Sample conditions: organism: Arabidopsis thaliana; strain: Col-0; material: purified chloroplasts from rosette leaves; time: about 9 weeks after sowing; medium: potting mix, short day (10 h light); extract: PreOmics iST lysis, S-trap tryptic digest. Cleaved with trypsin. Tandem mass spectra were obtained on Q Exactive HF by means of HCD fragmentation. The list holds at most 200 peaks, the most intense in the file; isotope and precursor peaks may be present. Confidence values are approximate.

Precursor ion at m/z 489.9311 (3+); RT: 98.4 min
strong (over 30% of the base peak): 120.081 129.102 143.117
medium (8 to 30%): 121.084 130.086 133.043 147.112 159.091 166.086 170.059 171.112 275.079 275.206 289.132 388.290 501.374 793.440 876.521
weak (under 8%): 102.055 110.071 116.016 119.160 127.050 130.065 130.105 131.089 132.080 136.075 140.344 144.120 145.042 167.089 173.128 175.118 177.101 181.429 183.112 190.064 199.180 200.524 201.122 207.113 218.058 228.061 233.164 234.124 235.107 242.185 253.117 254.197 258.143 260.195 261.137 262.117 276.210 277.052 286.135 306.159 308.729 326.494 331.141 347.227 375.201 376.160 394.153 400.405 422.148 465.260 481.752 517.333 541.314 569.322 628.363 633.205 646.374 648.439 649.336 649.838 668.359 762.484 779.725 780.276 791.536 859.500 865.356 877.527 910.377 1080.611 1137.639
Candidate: GLC[Carbamidomethyl]GGFNNFIIKK (0.99)
Mods: carbamidomethylation on C3; Calculated mass: 1466.7704 Da; Bond coverage: 10 of 12; Stretches of unproven order: G1-L2, G5-F6
Assigned peaks: 120.081 (F immonium) | 121.084 (F immonium M+1) | 129.102 (y1-H2O) | 130.086 (y1-NH3) | 130.105 (y1-H2O M+1) | 131.089 (y1-NH3 M+1) | 133.043 (C(cam) immonium) | 143.117 (a2) | 144.120 (a2 M+1) | 147.112 (y1) | 171.112 (b2) | 190.064 (internal C[Carbamidomethyl]G-CO) | 218.058 (internal C[Carbamidomethyl]G) | 234.124 (internal FN-CO) | 242.185 (internal IK) | 262.117 (internal FN) | 275.079 (internal C[Carbamidomethyl]GG) | 275.206 (y2) | 276.210 (y2 M+1) | 331.141 (b3) | 375.201 (internal NFI) | 376.160 (internal FNN) | 388.290 (y3) | 422.148 (internal C[Carbamidomethyl]GGF) | 501.374 (y4) | 569.322 (y10++) | 648.439 (y5) | 649.336 (y11++) | 649.838 (y11++ M+1) | 762.484 (y6) | 859.500 (y7-NH3) | 876.521 (y7) | 877.527 (y7 M+1) | 1080.611 (y9) | 1137.639 (y10)